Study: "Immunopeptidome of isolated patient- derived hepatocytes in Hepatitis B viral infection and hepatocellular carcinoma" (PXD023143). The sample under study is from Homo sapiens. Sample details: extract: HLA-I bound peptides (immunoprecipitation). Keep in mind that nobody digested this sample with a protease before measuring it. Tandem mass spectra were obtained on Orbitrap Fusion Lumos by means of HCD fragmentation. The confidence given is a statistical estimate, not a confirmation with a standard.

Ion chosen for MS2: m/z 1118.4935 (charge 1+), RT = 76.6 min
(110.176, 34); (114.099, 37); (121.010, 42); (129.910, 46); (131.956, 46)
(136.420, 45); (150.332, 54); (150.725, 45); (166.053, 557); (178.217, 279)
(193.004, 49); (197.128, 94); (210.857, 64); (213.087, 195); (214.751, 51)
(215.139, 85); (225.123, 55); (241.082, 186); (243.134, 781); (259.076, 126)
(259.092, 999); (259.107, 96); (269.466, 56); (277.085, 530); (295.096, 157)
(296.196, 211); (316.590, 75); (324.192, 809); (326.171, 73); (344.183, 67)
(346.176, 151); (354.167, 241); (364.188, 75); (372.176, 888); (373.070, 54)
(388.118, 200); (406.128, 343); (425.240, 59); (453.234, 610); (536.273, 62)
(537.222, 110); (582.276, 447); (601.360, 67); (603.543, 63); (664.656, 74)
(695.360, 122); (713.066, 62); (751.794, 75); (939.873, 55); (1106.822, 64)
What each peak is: 166.053 [y1+ +M[Oxidation]], 295.096 [y2+ +E], 537.222 [y4+ +IE], 324.192 [b3+ +[Gln->pyro-Glu]-QVI], 453.234 [b4+ +E], 582.276 [b5+ +E], 695.360 [b6+ +I], 277.085 [y2-H2O+], 406.128 [y3-H2O+], 296.196 [a3+], 425.240 [a4+], 354.167 [int(IEE-H2O)], 372.176 [int(IEE)]
Candidate: [Gln->pyro-Glu]-QVIEEIEEM[Oxidation] (0.99)
Formula: C47H75N9O20S
Calculated monoisotopic mass: 1117.4849 Da
Error: +1.2 ppm
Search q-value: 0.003
Observed mass: 1117.486 Da
Stretches of unproven order: Q1-I3